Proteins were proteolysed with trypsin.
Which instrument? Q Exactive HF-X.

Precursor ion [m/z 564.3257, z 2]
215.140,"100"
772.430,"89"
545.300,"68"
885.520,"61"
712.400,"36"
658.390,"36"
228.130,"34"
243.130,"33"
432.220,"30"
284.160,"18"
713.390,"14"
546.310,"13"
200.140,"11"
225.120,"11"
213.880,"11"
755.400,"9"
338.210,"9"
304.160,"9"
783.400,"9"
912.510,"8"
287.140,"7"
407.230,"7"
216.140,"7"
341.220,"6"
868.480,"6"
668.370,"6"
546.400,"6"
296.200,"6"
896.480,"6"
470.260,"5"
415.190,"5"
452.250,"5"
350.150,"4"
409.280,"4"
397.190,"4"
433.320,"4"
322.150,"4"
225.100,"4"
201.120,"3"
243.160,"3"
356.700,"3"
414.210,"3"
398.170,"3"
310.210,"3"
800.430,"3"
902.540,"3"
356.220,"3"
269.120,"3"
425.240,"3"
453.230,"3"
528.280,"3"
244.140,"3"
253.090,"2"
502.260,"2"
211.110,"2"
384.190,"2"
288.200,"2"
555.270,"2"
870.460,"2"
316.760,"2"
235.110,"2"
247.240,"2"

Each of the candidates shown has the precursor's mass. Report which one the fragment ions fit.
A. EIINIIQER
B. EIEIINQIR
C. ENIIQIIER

Candidate A. b and y ions matched: 9 for A, 4 for B and 3 for C.

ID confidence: near certain, 99%
Interpreted peaks: 215.140 (a2), 772.430 (y6), 545.300 (y4), 885.520 (y7), 658.390 (y5), 243.130 (b2), 432.220 (y3), 225.120 (b2-H2O), 755.400 (y6-NH3), 338.210 (b3-H2O), 304.160 (y2), 287.140 (y2-NH3), 341.220 (int. IIN), 868.480 (y7-NH3), 470.260 (b4), 415.190 (y3-NH3), 452.250 (b4-H2O), 414.210 (y3-H2O), 356.220 (b3), 453.230 (b4-NH3), 528.280 (y4-NH3)